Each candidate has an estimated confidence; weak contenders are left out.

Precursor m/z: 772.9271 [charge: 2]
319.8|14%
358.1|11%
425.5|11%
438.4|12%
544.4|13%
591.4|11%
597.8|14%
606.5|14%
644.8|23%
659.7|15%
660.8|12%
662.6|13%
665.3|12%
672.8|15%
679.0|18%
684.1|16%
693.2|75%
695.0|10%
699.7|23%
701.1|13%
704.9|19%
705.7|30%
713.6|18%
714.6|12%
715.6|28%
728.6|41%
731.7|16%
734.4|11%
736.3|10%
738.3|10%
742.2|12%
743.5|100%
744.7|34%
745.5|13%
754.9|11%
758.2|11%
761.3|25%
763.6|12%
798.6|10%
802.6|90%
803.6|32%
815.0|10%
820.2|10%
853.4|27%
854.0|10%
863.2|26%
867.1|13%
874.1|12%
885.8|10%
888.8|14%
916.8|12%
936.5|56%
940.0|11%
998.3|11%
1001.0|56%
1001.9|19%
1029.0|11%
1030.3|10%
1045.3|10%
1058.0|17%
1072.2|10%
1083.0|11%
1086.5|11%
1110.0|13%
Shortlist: {"AKEAPFVPVGIAGFAA": "more likely than not"}
Measured neutral mass: 1543.840 Da
Annotated peaks: 606.5 -> y(7), 802.6 -> y(9), 743.5 -> b(7), 693.2 -> b(14)++, 715.6 -> a(7), 728.6 -> b(15)++ or y(15)-H2O++, 744.7 -> b(7) 13C, 803.6 -> y(9) 13C

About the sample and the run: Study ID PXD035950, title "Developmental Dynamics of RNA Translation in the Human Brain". The biological material was derived from Homo sapiens. Sample conditions: material: neurons. For digestion, trypsin was used. Instrument and fragmentation method: LTQ Orbitrap Velos, CID. Fragments were measured at unit resolution, so match them within 0.5 m/z.